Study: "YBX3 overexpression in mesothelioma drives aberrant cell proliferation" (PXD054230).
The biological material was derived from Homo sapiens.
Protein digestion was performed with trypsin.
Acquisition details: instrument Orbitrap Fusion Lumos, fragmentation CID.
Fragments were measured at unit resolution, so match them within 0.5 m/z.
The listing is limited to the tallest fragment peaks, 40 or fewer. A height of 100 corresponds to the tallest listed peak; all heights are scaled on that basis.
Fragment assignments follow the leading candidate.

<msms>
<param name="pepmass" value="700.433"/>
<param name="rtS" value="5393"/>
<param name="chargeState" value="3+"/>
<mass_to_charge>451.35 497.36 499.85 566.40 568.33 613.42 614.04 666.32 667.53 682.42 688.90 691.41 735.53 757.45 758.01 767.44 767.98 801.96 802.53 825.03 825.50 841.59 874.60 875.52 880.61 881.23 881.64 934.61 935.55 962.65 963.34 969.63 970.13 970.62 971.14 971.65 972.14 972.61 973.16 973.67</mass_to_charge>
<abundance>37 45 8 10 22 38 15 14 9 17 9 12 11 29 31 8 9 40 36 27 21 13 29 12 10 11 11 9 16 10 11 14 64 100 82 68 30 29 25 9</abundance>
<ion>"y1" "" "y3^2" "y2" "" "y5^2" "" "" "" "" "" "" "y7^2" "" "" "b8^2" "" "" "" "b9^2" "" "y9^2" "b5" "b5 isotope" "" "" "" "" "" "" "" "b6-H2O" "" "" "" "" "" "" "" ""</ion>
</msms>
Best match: [TMTpro]-LLVEDINK[TMTpro]DK[TMTpro]
Confidence: firm, 99%
Modifications: a TMTpro tag on the N-terminus, a TMTpro tag on K8 and a TMTpro tag on K10
Theoretical neutral mass: 2098.2819 Da
Share of listed intensity explained: 21%
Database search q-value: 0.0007
Source protein: Zinc transporter ZIP10 (SLC39A10, Q9ULF5)
Location: 383-392
Organism: Homo sapiens
Neutral mass: 2098.277 Da